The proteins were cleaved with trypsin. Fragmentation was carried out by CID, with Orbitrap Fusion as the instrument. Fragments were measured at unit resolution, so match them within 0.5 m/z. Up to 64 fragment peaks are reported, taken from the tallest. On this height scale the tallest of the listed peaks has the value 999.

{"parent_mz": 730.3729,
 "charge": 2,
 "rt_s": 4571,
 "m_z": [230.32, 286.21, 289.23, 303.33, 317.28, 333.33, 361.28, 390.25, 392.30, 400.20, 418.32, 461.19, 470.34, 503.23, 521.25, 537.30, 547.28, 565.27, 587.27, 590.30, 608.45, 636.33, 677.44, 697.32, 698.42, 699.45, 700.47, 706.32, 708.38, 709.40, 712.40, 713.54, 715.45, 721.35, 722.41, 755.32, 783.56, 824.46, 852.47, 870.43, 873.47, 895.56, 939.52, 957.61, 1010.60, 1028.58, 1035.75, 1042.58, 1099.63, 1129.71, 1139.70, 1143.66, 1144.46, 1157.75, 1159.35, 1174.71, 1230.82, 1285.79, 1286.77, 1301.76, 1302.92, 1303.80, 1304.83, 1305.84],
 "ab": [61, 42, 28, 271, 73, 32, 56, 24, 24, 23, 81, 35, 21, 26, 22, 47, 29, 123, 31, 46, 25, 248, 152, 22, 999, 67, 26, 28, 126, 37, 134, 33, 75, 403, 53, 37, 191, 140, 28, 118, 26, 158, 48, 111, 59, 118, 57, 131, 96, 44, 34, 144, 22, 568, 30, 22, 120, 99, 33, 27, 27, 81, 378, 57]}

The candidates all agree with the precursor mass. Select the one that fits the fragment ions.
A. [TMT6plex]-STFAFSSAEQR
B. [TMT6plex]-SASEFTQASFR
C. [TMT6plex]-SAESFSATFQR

[TMT6plex]-STFAFSSAEQR, listed as A. Tally of matched b and y ions: 18 for A, 6 for B and 7 for C.

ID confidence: 0.99
Fragment annotation: b9 (1157.75); parent-18^2 (721.35); y2 (303.33); b4 (636.33); b5 (783.56); y8 (895.56); y6 (677.44); y10 (1143.66); y7 (824.46); y9 (1042.58); b3 (565.27); b6 (870.43); b8 (1028.58); b7 (957.61); b10 (1285.79); b2 (418.32); b1 (317.28); b8-18 (1010.60); b7-18 (939.52); y5 (590.30); a9 (1129.71); y2-17 (286.21); b9-18 (1139.70); b10 iso1 (1286.77); a1 (289.23); b6-18 (852.47); y4 (503.23); a4 (608.45)